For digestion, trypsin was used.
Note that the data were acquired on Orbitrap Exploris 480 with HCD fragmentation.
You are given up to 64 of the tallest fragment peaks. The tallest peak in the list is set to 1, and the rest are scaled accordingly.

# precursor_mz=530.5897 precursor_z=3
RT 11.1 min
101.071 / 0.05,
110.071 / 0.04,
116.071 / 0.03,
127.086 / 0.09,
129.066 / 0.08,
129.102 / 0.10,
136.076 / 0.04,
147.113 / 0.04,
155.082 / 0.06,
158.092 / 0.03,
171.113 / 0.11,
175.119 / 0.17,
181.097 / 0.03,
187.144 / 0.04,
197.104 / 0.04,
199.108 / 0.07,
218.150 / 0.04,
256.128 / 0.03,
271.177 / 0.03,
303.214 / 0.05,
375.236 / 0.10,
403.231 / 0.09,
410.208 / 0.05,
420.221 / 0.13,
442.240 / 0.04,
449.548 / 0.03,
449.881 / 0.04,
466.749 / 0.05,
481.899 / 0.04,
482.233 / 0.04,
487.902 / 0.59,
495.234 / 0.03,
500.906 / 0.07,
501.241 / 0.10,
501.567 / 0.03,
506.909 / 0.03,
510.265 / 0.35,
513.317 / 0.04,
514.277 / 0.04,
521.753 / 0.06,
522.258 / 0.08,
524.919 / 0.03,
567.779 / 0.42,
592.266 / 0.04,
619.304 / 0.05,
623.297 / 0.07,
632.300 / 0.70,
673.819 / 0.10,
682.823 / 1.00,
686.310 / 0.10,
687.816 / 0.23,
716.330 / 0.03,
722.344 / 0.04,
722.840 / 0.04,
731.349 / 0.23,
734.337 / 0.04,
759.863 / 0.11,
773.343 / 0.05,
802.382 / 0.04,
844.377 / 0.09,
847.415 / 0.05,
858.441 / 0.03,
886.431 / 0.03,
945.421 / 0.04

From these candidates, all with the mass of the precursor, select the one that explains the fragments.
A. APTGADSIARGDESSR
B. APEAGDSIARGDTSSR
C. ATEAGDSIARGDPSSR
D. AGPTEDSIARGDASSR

Best fit: D

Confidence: high, 99%
Marked peaks: y1 175.119, y4 420.221, y6 592.266, y8++ 410.208, y9++ 466.749, y10++ 510.265, y11++ 567.779, y12++ 632.300, y13++ 682.823, y14++ 731.349, y14+++ 487.902, y15++ 759.863, y15+++ 506.909, b2 129.066, y1-NH3 158.092, y8-NH3 802.382, y12-H2O++ 623.297, y13-H2O++ 673.819, y14-H2O++ 722.344, y14-NH3++ 722.840, a2 101.071, int GP-CO 127.086, int GP 155.082, int PT-CO 171.113, int PT-H2O 181.097, int PT 199.108, int GPT 256.128